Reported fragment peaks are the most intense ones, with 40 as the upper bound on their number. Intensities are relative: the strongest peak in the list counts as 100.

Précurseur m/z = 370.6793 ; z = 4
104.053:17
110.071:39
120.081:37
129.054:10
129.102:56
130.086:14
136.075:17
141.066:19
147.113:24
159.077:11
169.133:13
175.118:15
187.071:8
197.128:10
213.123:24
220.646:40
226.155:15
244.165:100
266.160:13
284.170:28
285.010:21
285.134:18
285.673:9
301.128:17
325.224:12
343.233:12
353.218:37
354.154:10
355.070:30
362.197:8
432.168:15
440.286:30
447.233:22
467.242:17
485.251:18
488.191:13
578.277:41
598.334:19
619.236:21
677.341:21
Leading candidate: ADEKDMIVMYHK
Posterior probability: 0.99
PTMs: none
Chemical formula: C64H102N16O20S2
Calculated monoisotopic mass: 1478.6898 Da
Error: -1.1 ppm
Matched intensity: 36%
Bond coverage: 6 of 11
Stretches of unproven order: A1-D2, E3-I7
Annotation: 147.11 y1+ | 284.17 y2+ | 447.23 y3+ | 578.28 y4+ | 677.34 y5+ | 187.07 b2+ | 129.10 y1-H2O+ | 130.09 y1-NH3+ | 266.16 y2-H2O+ | 159.08 a2+ | 432.17 internal MYH | 104.05 imm M | 110.07 imm H | 136.08 imm Y
Looks chimeric with: FHSLLAPVPK [z=3] - 244.17 y2+ | 285.13 b2+ | 343.23 y3+ | 440.29 y4+ | 485.25 b4+ | 598.33 b5+

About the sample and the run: The sample comes from Maribacter sp. MAR_2009_72. Conditions of this sample: strain: MAR_2009_72 (DSM 29384); material: cells; medium: HaHa_100V with 0.3 g/L casamino acids; treatment: galactose; dose: 2 g/L; time: harvest at OD600 0.25. Digestion protease: trypsin. The peptide ions were fragmented by HCD; the mass spectrometer was Q Exactive HF.